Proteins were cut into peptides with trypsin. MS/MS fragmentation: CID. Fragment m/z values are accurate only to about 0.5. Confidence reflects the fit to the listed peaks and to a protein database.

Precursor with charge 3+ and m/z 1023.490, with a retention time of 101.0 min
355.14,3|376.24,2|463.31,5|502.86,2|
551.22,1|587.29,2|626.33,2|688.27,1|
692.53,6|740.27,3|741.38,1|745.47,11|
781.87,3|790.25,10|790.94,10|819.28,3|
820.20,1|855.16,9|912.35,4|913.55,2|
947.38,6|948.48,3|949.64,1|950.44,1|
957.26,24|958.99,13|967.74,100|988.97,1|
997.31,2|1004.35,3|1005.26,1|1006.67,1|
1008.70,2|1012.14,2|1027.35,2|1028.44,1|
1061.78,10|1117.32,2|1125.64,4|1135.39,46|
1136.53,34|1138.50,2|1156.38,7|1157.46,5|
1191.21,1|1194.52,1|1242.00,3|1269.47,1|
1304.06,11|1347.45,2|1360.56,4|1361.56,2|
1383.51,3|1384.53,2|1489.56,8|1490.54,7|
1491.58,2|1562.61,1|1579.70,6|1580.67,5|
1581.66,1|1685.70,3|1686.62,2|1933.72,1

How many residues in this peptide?
Residue count: 23.

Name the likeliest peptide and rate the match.
[+229.1629]-EEVTMQGMPQEPVNIEDGDNYSK[+229.1629] (prob. 99%)

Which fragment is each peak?
463.31 = y2 | 626.33 = y3 | 688.27 = b4 | 740.27 = y4 | 741.38 = y4 M+1 | 745.47 = b11(2+) | 790.25 = y12(2+) | 819.28 = b5 | 820.20 = b5 M+1 | 855.16 = y13(2+) or y5 | 912.35 = y6 | 913.55 = y6 M+1 | 947.38 = b6 | 948.48 = b6 M+1 | 957.26 = b15(2+) | 967.74 = y15(2+) | 1004.35 = b7 | 1005.26 = b7 M+1 | 1027.35 = y7 | 1028.44 = y7 M+1 | 1061.78 = y17(2+) | 1125.64 = y18(2+) | 1135.39 = b8 | 1136.53 = b8 M+1 | 1156.38 = y8 | 1157.46 = y8 M+1 | 1242.00 = y20(2+) | 1269.47 = y9 | 1304.06 = b21(2+) | 1360.56 = b10 | 1361.56 = b10 M+1 | 1383.51 = y10 | 1384.53 = y10 M+1 | 1489.56 = b11 | 1490.54 = b11 M+1 | 1579.70 = y12 | 1580.67 = y12 M+1 | 1685.70 = b13 | 1686.62 = b13 M+1

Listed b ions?
b4, b5, b6, b7, b8, b10, b11, b13, b15 and b21.

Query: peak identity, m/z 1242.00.
Peak m/z 1242.00 -> y20(2+): the last 20 residues (TMQGMPQEPVNIEDGDNYSK), charge 2+.

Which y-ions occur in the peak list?
y2, y3, y4, y6, y7, y8, y9, y10, y12, y15, y17, y18 and y20.